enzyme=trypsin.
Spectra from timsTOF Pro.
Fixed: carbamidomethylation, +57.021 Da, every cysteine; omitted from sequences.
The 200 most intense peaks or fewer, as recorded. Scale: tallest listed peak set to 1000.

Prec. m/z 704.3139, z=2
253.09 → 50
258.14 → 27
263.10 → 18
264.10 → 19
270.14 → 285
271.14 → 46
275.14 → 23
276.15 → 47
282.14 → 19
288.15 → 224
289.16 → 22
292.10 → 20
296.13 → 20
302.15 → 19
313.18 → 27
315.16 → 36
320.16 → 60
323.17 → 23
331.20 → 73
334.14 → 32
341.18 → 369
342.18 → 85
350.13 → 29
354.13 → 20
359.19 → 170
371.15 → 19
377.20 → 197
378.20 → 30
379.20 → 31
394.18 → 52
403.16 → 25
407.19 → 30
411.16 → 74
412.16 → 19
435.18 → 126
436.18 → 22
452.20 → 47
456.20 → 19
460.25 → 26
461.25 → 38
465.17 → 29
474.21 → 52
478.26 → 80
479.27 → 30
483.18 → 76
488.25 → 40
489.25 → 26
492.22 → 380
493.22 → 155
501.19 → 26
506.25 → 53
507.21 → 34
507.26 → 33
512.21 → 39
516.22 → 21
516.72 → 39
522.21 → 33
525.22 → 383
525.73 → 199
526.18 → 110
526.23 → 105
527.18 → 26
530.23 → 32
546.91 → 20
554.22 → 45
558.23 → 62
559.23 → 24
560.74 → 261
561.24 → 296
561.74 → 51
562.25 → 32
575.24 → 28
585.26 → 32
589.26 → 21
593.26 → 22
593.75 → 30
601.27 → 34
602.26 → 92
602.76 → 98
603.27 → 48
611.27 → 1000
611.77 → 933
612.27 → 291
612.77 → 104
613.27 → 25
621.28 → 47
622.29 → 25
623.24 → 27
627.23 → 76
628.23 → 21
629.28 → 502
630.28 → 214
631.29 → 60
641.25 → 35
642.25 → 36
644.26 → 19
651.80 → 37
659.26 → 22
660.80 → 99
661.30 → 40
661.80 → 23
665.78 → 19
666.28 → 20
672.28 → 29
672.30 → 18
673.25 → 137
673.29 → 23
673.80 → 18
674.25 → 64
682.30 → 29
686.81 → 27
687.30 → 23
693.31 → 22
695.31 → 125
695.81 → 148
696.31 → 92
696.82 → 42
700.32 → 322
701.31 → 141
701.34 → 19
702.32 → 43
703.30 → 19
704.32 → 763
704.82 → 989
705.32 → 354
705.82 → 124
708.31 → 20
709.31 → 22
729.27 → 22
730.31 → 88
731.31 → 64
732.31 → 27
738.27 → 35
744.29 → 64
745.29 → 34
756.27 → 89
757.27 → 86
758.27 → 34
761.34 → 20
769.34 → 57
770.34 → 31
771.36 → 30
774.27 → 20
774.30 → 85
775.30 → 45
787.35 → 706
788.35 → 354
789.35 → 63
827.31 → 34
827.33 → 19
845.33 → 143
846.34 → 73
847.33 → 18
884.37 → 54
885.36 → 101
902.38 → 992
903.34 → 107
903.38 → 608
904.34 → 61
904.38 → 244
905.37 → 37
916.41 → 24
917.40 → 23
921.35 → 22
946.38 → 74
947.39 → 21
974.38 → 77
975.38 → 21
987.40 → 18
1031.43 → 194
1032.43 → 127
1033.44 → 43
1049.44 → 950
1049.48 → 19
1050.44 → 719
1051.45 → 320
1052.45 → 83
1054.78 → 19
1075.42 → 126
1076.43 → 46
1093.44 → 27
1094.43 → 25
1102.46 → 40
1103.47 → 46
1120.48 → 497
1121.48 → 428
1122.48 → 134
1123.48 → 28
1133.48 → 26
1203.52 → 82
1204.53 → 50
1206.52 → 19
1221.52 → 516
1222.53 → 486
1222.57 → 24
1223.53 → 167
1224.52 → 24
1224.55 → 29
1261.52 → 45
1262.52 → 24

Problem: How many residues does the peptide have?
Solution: A total of 13 residues.

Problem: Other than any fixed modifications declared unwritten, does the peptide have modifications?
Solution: The answer is no.

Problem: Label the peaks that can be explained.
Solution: 276.15 = y2 +EK; 377.20 = y3 +T; 492.22 = y4 +D; 629.28 = y5 +H; 700.32 = y6 +A; 787.35 = y7 +S; 394.18 = y7++; 902.38 = y8 +D; 1049.44 = y9 +F; 525.22 = y9++; 1120.48 = y10 +A; 560.74 = y10++; 1221.52 = y11 +T; 611.27 = y11++; 660.80 = y12++ +V; 288.15 = b3 +SVT; 359.19 = b4 +A; 506.25 = b5 +F; 621.28 = b6 +D; 708.31 = b7 +S; 916.41 = b9 +AH; 1031.43 = b10 +D; 516.22 = b10++; 1261.52 = b12 +TE; 258.14 = y2-H2O; 474.21 = y4-H2O; 682.30 = y6-H2O; 769.34 = y7-H2O; 884.37 = y8-H2O; 885.36 = y8-NH3; 1102.46 = y10-H2O; 1203.52 = y11-H2O; 602.26 = y11-H2O++; 651.80 = y12-H2O++; 270.14 = b3-H2O; 341.18 = b4-H2O; 488.25 = b5-H2O; 761.34 = b8-H2O; 507.21 = b10-H2O++; 331.20 = a4; 478.26 = a5; 695.31 = p-H2O++; 704.32 = p++; 253.09 = HD internal; 263.10 = FD internal; 296.13 = SAH internal; 302.15 = TAF-H2O internal; 320.16 = TAF internal; 334.14 = AFD internal; 350.13 = FDS internal; 354.13 = HDT internal; 411.16 = DSAH internal; 435.18 = TAFD internal; 483.18 = HDTE internal; 271.14 = b3-H2O iso1; 289.16 = b3 iso1; 342.18 = b4-H2O iso1; 378.20 = y3 iso1; 412.16 = DSAH internal iso1; 436.18 = TAFD internal iso1; 479.27 = a5 iso1; 489.25 = b5-H2O iso1; 493.22 = y4 iso1; 507.26 = b5 iso1; 525.73 = y9++ iso1; 526.23 = y9++ iso2; 561.24 = y10++ iso1; 602.76 = y11-H2O++ iso1; 603.27 = y11-H2O++ iso2; 611.77 = y11++ iso1; 612.27 = y11++ iso2; 612.77 = y11++ iso3; 622.29 = b6 iso1; 630.28 = y5 iso1; 631.29 = y5 iso2; 661.30 = y12++ iso1; 661.80 = y12++ iso2; 695.81 = p-H2O++ iso1; 696.31 = p-H2O++ iso2; 696.82 = p-H2O++ iso3; 704.82 = p++ iso1; 705.32 = p++ iso2; 705.82 = p++ iso3; 770.34 = y7-H2O iso1; 788.35 = y7 iso1; 789.35 = y7 iso2; 903.38 = y8 iso1; 904.38 = y8 iso2; 1032.43 = b10 iso1; 1033.44 = b10 iso2; 1050.44 = y9 iso1; 1051.45 = y9 iso2; 1052.45 = y9 iso3; 1103.47 = y10-H2O iso1; 1121.48 = y10 iso1; 1122.48 = y10 iso2; 1123.48 = y10 iso3; 1204.53 = y11-H2O iso1; 1222.53 = y11 iso1; 1223.53 = y11 iso2; 1224.52 = y11 iso3; 1262.52 = b12 iso1

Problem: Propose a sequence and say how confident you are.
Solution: SVTAFDSAHDTEK (99%)

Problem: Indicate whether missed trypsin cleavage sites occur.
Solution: Missed cleavages: none.

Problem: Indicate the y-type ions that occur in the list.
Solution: y2, y3, y4, y5, y6, y7, y8, y9, y10, y11 and y12.